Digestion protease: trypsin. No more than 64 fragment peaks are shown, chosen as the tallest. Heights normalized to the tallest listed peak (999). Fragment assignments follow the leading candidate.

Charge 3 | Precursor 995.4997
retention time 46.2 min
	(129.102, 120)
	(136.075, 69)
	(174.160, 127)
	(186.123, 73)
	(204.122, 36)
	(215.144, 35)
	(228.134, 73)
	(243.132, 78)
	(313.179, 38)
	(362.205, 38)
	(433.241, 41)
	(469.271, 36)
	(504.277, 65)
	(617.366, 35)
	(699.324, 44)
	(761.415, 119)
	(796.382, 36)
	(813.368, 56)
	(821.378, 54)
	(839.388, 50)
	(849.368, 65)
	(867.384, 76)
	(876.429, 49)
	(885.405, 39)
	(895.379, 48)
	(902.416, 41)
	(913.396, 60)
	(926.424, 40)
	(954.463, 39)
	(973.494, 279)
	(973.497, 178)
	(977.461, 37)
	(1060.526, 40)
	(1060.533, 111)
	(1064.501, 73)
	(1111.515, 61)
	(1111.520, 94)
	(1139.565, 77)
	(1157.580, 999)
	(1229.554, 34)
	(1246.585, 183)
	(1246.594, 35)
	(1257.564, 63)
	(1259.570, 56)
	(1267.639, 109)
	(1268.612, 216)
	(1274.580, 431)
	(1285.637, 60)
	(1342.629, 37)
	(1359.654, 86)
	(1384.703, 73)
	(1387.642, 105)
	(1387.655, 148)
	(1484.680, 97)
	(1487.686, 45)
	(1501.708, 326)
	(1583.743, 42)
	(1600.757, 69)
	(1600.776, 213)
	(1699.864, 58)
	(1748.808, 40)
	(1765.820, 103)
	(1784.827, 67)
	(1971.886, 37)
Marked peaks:
362.205: y4+
433.241: y5+
504.277: y6+
617.366: y7+
761.415: y9+
973.494: y11+
1060.526: y12+
1157.580: y13+
1285.637: y14+
1384.703: y15+
243.132: b2+
1111.515: b10+
1274.580: b11+
1387.655: b12+
1501.708: b13+
1600.776: b14+
129.102: y1-H2O+
186.123: y2-H2O+
1139.565: y13-H2O+
1267.639: y14-H2O+
1268.612: y14-NH3+
1257.564: b11-NH3+
1484.680: b13-NH3+
1583.743: b14-NH3+
954.463: b17-NH3++
1246.585: a11+
228.134: IN internal
136.075: immonium Y
Proposed peptide: IEADFIGHNNYINVVQPSPDGSLAASAGK [99%]
Modifications: none
Chemical formula: C131H202N36O44
Mass error: +3.3 ppm
Share of listed intensity explained: 66%
Backbone bonds with an ion: 15 of 28
Stretches of unproven order: I1-E2, A3-N10, P19-D20, G21-S22, S26-K29